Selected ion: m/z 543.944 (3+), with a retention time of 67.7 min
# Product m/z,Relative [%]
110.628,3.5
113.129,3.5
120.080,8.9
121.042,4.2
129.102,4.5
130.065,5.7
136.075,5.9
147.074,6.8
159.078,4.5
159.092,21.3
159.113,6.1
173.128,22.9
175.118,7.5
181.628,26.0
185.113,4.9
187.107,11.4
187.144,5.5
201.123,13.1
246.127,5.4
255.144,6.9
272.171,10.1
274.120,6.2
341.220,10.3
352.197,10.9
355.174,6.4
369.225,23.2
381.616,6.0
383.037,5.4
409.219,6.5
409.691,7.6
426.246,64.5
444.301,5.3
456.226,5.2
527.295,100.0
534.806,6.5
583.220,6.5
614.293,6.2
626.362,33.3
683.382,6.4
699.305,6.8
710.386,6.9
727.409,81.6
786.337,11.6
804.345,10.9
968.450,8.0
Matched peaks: 175.118 (y1 +R) | 272.171 (y2 +P) | 369.225 (y3 +P) | 185.113 (y3^2) | 426.246 (y4 +G) | 527.295 (y5 +T) | 626.362 (y6 +V) | 727.409 (y7 +T) | 187.107 (b2 +VS) | 804.345 (b7) | 255.144 (y2-17) | 352.197 (y3-17) | 409.219 (y4-17) | 710.386 (y7-17) | 355.174 (b3-18) | 456.226 (b4-18) | 699.305 (b6-18) | 786.337 (b7-18) | 159.113 (a2) | 159.078 (internal TG) | 173.128 (internal VT-28) | 201.123 (internal VT) | 274.120 (internal SW) | 159.092 (W immonium)
Candidate: VSWTENSVTVTGPPR - 99%
Monoisotopic mass: 1628.8158 Da | From protein: 3-phosphoshikimate 1-carboxyvinyltransferase, chloroplastic (At2g45300, P05466) | Residues: 373-387 | Stretches of unproven order: V1-S2, W3-S7

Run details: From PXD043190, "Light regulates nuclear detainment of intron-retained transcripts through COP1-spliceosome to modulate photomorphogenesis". Sample: Arabidopsis thaliana. The sample: genotype: DCS2 overexpression (YFP tag); treatment: immunoprecipitation bait DCS2 (YFP tag). Protease used: trypsin. Instrument: Orbitrap Fusion, HCD.